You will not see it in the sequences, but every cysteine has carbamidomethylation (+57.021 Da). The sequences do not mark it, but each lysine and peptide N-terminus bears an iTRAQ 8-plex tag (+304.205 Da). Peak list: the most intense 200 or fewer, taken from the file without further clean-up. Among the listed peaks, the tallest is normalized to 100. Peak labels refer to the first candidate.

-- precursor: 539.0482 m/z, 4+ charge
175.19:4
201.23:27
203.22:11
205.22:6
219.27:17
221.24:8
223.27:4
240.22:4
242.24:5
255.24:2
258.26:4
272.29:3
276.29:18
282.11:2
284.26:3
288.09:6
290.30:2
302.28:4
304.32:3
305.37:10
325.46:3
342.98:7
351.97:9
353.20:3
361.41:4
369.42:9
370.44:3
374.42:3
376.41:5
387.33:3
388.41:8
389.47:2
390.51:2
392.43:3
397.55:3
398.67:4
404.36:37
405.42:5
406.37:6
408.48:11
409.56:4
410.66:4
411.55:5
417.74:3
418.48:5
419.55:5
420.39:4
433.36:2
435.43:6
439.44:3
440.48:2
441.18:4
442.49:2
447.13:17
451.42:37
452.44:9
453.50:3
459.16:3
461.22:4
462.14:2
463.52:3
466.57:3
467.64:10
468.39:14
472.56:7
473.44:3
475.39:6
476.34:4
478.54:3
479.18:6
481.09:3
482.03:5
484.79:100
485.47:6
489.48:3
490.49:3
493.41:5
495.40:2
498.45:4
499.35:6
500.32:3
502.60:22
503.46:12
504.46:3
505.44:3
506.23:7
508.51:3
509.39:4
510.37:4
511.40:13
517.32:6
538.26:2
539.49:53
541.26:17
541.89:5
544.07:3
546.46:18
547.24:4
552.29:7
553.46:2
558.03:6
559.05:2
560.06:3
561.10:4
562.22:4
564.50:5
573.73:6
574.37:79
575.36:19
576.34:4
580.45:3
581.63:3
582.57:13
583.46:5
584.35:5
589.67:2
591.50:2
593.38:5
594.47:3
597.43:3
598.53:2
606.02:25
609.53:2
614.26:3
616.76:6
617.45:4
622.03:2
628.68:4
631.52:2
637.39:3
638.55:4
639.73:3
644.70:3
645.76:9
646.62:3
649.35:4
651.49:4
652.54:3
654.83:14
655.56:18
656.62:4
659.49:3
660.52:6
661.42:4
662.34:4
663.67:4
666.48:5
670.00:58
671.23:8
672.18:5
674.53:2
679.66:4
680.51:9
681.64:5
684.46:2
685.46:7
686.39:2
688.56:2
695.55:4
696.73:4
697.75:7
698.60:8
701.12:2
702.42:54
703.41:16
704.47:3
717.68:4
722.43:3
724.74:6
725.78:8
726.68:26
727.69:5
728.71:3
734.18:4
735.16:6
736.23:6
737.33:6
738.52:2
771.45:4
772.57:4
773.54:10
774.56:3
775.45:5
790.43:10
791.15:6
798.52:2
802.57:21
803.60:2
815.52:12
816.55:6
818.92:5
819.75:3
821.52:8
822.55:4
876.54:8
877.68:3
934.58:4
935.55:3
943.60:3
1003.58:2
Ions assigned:
m/z 175.19: y1
m/z 351.97: y6(2+)
m/z 404.36: y3
m/z 405.42: y3 13C
m/z 406.37: b1
m/z 408.48: y7(2+)
m/z 517.32: y4
m/z 574.37: y5
m/z 575.36: y5 13C
m/z 606.02: b5(2+)
m/z 670.00: b6(2+)
m/z 702.42: y6
m/z 703.41: y6 13C
m/z 726.68: b7(2+)
m/z 790.43: b8(2+)
m/z 815.52: y7
m/z 816.55: y7 13C
m/z 943.60: y8
Suggested sequence: TNEKEQLQGLNDR
Assignment confidence: confident
Close rivals: none close
Precursor error: -2.8 ppm; Source protein: Alpha-internexin (Ina, P23565); Location: 92-104

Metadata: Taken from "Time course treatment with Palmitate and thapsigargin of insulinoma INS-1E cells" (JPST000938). Taxon: Rattus rattus. Sample conditions: material: INS-1E insulinoma cells; strain: INS-1E. The protein sample was treated with trypsin for digestion. MS/MS on LTQ Orbitrap Velos, fragmentation by CID. The fragment scans are low resolution (about ±0.5 m/z).